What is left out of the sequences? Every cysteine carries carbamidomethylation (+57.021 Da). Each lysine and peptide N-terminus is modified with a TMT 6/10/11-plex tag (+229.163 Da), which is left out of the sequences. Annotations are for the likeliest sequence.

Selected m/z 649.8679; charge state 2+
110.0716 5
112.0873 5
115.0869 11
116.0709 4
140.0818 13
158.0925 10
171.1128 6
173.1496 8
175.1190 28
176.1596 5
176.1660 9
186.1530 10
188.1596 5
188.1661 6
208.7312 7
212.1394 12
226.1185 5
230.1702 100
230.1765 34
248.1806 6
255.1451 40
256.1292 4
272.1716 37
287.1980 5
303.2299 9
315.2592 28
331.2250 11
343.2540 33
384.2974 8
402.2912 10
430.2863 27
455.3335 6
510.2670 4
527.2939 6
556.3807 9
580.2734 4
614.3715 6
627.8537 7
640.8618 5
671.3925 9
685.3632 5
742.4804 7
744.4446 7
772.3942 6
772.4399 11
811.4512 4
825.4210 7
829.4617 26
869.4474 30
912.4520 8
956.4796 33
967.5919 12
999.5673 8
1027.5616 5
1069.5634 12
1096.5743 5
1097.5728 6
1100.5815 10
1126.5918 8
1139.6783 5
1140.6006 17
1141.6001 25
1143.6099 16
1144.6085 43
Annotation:
- 175.1190: y1
- 272.1716: y2
- 527.2939: y5
- 685.3632: y7
- 772.3942: y8
- 869.4474: y9
- 956.4796: y10
- 343.2540: b1
- 430.2863: b2
- 614.3715: b4
- 671.3925: b5
- 772.4399: b6
- 829.4617: b7
- 1027.5616: b9
- 158.0925: y1-NH3
- 255.1451: y2-NH3
- 510.2670: y5-NH3
- 811.4512: b7-H2O
- 315.2592: a1
- 402.2912: a2
- 744.4446: a6
- 999.5673: a9
- 640.8618: parent-H2O²⁺
- 256.1292: internal-TGP
- 112.0873: immonium R-NH3
- 230.1702: tag ion
ID: LSPSGTGPTPR
Reliability: almost certain
Modified residues: only the fixed ones; Molecular formula: C53[13C]4H96N15[15N]O18; Mass error: +1.5 ppm; Taxon: Homo sapiens; Measured neutral mass: 1297.721 Da; Residues the ladder does not order: P8-T9

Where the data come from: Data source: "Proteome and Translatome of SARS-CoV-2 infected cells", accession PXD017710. The sample material stems from Homo sapiens. Experimental condition: run type: fraction series; material: cells; fraction: 5. Protein cleavage by trypsin. The instrument was Q Exactive HF, and the fragmentation method was HCD.